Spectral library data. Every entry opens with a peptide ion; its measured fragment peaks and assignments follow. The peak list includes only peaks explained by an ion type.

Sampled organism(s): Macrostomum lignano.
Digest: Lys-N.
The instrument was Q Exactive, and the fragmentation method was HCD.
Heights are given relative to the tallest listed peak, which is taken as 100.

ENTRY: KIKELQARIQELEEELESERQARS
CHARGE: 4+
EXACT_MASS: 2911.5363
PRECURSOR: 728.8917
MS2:
101.108|5 [a1],
102.055|5 [immonium E],
214.192|3 [a2],
224.176|5 [b2-H2O],
225.160|4 [b2-NH3],
242.186|12 [b2],
309.177|9 [y5 2+],
370.281|4 [b3],
371.229|3 [int IKE],
417.215|13 [y7 2+],
461.247|2 [y4],
481.314|3 [b4-H2O],
538.278|12 [y9 2+],
602.800|5 [y10 2+],
667.321|5 [y11 2+],
668.597|15 [y22 4+],
668.848|20 [y22 4+ isotope],
696.868|3 [y23 4+],
697.120|5 [y23 4+ isotope],
697.369|4 [y23 4+ 2nd isotope],
724.390|7 [p-H2O 4+],
724.637|24 [p-NH3 4+],
724.888|31 [p-NH3 4+ isotope],
725.035|6 [y18 3+],
725.138|25 [p-NH3 4+ 2nd isotope],
731.843|3 [y12 2+],
767.719|9 [y19 3+],
788.385|5 [y13 2+],
805.414|26 [y20 3+],
816.398|4 [y7-NH3],
848.429|44 [y21 3+],
852.904|2 [y14 2+],
891.127|100 [y22 3+],
916.933|2 [y15 2+],
919.504|5 [b15 2+],
928.822|46 [y23 3+],
945.437|3 [y8-NH3],
973.480|2 [y16 2+]
Chance of being right: 99%

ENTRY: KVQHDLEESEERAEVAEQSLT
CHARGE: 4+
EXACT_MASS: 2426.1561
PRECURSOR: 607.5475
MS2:
101.072|36 [immonium Q],
102.056|73 [y1-H2O],
110.072|13 [immonium H],
120.066|69 [y1],
171.113|5 [int VA],
173.092|11 [int AE-CO],
173.129|17 [int SL-CO],
198.088|35 [int QS-H2O],
199.072|12 [int ES-H2O],
201.087|37 [int AE],
201.124|12 [int SL],
215.139|22 [y2-H2O],
216.098|7 [int QS],
217.082|4 [int ES],
233.150|16 [y2],
240.098|18 [int EQ-H2O],
243.134|6 [int LE],
253.093|5 [int HD],
258.109|7 [int EQ],
296.148|9 [b5-NH3 2+],
300.156|11 [int AEV],
302.171|17 [y3-H2O],
304.661|15 [b5 2+],
329.146|4 [int AEQ],
356.230|7 [b3],
361.205|8 [b6 2+],
425.725|18 [b7 2+],
490.246|14 [b8 2+],
493.288|11 [b4],
533.761|5 [b9 2+],
560.933|26 [b14 3+],
591.290|4 [b5-NH3],
593.956|13 [b15 3+],
617.637|5 [b16 3+],
721.402|6 [b6],
740.855|4 [b12 2+],
776.376|4 [b13 2+],
831.889|6 [b14-H2O 2+],
832.383|7 [b14-NH3 2+],
840.896|82 [b14 2+],
850.444|6 [b7],
876.434|14 [y8],
881.425|6 [b15-H2O 2+],
881.921|10 [b15-NH3 2+],
890.430|77 [b15 2+],
916.945|7 [b16-H2O 2+],
917.441|9 [b16-NH3 2+],
925.949|100 [b16 2+],
979.485|4 [b8],
981.466|6 [b17-H2O 2+],
990.471|66 [b17 2+],
1054.500|9 [b18 2+],
1089.013|8 [b19-H2O 2+],
1098.013|4 [b19 2+],
1098.520|6 [b19 2+ isotope]
Chance of being right: 99%

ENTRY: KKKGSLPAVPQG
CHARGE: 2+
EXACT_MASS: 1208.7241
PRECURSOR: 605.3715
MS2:
101.072|5 [immonium Q],
101.108|2 [a1],
141.103|4 [int PA-CO],
143.118|2 [int AV-CO],
169.098|6 [int PA],
169.134|2 [int VP-CO],
171.113|2 [int AV],
173.129|2 [int SL-CO],
186.088|5 [y2-H2O],
186.124|2 [int KG],
187.072|7 [y2-NH3],
197.129|2 [int VP],
198.124|7 [int PQ-CO],
201.124|2 [int SL],
204.098|12 [y2],
226.119|35 [int PQ],
257.197|3 [b2],
268.165|3 [int PAV],
284.125|17 [y3-NH3],
301.151|100 [y3],
385.293|1 [b3],
400.219|2 [y4],
405.764|2 [b8 2+],
455.299|4 [b9 2+],
503.826|2 [b10 2+],
567.855|3 [b11 2+],
568.310|2 [y6],
624.422|2 [b6-H2O],
642.431|7 [b6],
810.523|4 [b8],
881.595|6 [a9],
891.579|6 [b9-H2O],
909.590|47 [b9]
Chance of being right: 99%

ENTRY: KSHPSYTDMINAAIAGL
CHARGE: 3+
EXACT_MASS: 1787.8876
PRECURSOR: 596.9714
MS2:
101.072|5 [int AG-CO],
104.053|15 [immonium M],
110.072|8 [immonium H],
129.066|15 [int AG],
132.102|97 [y1],
136.076|4 [immonium Y],
157.134|9 [int AI-CO],
158.093|8 [int NA-CO],
171.113|8 [y2-H2O],
185.092|2 [int PS],
185.129|11 [int AI],
186.088|16 [int NA],
189.124|100 [y2],
216.135|2 [b2],
217.082|2 [int TD],
217.137|5 [int MI-CO],
219.080|2 [int DM-CO],
225.098|3 [int SH],
228.134|10 [int IN],
235.120|2 [int HP],
242.150|6 [y3-H2O],
245.132|2 [int MI],
247.075|4 [int DM],
256.166|3 [int AAI],
257.125|12 [int NAA],
260.161|22 [y3],
299.172|5 [int INA],
335.184|3 [b3-H2O],
348.122|3 [int TDM],
353.195|10 [b3],
359.175|3 [int MIN],
370.209|5 [int INAA],
373.244|2 [y4],
458.712|11 [b8 2+],
515.223|2 [b9-H2O 2+],
524.233|21 [b9 2+],
564.229|4 [int PSYTD],
571.772|2 [b10-H2O 2+],
580.774|20 [b10 2+],
628.792|3 [b11-H2O 2+],
629.286|7 [b11-NH3 2+],
637.796|45 [b11 2+],
664.310|6 [b12-H2O 2+],
664.807|9 [b12-NH3 2+],
673.315|52 [b12 2+],
695.271|2 [int PSYTDM],
699.828|5 [b13-H2O 2+],
700.328|8 [b13-H2O 2+ isotope],
708.833|28 [b13 2+],
765.375|3 [b14 2+],
801.390|2 [b7],
916.417|11 [b8],
1047.458|17 [b9],
1160.541|11 [b10],
1274.582|2 [b11],
1345.624|2 [b12],
1416.660|7 [b13]
Chance of being right: 99%

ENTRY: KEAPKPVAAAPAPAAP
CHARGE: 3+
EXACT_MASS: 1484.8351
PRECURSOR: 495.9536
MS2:
115.087|5 [int AA-CO],
116.071|100 [y1],
143.082|2 [int AA],
169.097|34 [y2-H2O],
169.134|5 [int PV-CO],
187.108|15 [y2],
197.129|4 [int PV],
214.119|1 [int AAA],
226.155|5 [int PK],
240.134|21 [b2-H2O],
258.145|2 [b2],
266.150|4 [int PAP],
268.166|3 [int PVA],
297.193|2 [int APK],
311.171|4 [b3-H2O],
329.182|5 [b3],
337.187|6 [y4-H2O],
339.203|3 [int PVAA],
355.198|2 [y4],
408.224|2 [b4-H2O],
410.237|3 [y14 3+],
426.236|1 [b4],
446.767|1 [b9 2+],
473.282|1 [b10-H2O 2+],
482.285|11 [b10 2+],
493.314|2 [int PKPVA],
530.812|14 [b11 2+],
554.331|2 [b5],
564.352|2 [int PKPVAA],
566.330|21 [b12 2+],
579.338|2 [y13 2+],
614.858|2 [b13 2+],
732.443|2 [b7-H2O],
750.453|1 [b7],
803.479|4 [b8-H2O],
821.491|2 [b8],
874.515|2 [b9-H2O],
892.527|3 [b9],
963.564|12 [b10],
1060.617|1 [b11],
1103.652|1 [a12],
1131.653|8 [b12]
Chance of being right: 99%